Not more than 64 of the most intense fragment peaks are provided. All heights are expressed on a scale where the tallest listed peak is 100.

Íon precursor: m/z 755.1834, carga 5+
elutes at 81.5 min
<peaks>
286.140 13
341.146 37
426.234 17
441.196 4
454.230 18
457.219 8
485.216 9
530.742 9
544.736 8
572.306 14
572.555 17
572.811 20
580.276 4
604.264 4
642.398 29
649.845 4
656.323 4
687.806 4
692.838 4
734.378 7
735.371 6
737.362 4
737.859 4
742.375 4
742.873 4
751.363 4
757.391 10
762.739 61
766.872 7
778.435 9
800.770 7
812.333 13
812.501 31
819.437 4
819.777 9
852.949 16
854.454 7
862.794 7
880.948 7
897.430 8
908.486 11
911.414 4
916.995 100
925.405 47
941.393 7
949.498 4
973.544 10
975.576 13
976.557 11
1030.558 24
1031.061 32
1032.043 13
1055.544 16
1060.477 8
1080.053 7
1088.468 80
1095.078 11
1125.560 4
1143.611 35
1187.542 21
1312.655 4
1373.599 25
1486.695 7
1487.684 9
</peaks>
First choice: FEAHPN(deam)DLYVEGLPENIPFRSPSWYGIPRLEK
Certainty: 90%
Alternative assignments: none close
Error: +1.9 ppm
Share of listed intensity explained: 72%
From protein: General transcription factor II-I (GTF2I, P78347)
Residues: 495-526
Protein's organism: Homo sapiens
Stretches of unproven order: F1-H4, P5-D7, P18-W24, G26-I27, P28-K32
Peak annotations:
<peaks>
286.140 13 <int(VEG)>
341.146 37 <int(PEN)>
426.234 17 <unassigned>
441.196 4 <int(PN(deam)DL)>
454.230 18 <int(LPEN)>
457.219 8 <a4>
485.216 9 <b4>
530.742 9 <unassigned>
544.736 8 <b9(2+)>
572.306 14 <unassigned>
572.555 17 <unassigned>
572.811 20 <y9-NH3(2+)>
580.276 4 <unassigned>
604.264 4 <int(PN(deam)DLY)>
642.398 29 <y5>
649.845 4 <unassigned>
656.323 4 <unassigned>
687.806 4 <unassigned>
692.838 4 <unassigned>
734.378 7 <unassigned>
735.371 6 <unassigned>
737.362 4 <unassigned>
737.859 4 <unassigned>
742.375 4 <unassigned>
742.873 4 <unassigned>
751.363 4 <unassigned>
757.391 10 <unassigned>
762.739 61 <y19(3+)>
766.872 7 <unassigned>
778.435 9 <unassigned>
800.770 7 <unassigned>
812.333 13 <b7>
812.501 31 <y7>
819.437 4 <y21(3+)>
819.777 9 <y21(3+) isotope>
852.949 16 <unassigned>
854.454 7 <unassigned>
862.794 7 <unassigned>
880.948 7 <unassigned>
897.430 8 <unassigned>
908.486 11 <y15-NH3(2+)>
911.414 4 <unassigned>
916.995 100 <y15(2+)>
925.405 47 <b8>
941.393 7 <unassigned>
949.498 4 <unassigned>
973.544 10 <y16(2+)>
975.576 13 <y8>
976.557 11 <unassigned>
1030.558 24 <y17(2+)>
1031.061 32 <y17(2+) isotope>
1032.043 13 <unassigned>
1055.544 16 <unassigned>
1060.477 8 <a9>
1080.053 7 <unassigned>
1088.468 80 <b9>
1095.078 11 <y18(2+)>
1125.560 4 <unassigned>
1143.611 35 <y19(2+)>
1187.542 21 <b10>
1312.655 4 <unassigned>
1373.599 25 <b12>
1486.695 7 <b13>
1487.684 9 <unassigned>
</peaks>

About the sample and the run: The sample derives from Homo sapiens. The digesting enzyme was trypsin. Ions fragmented via HCD.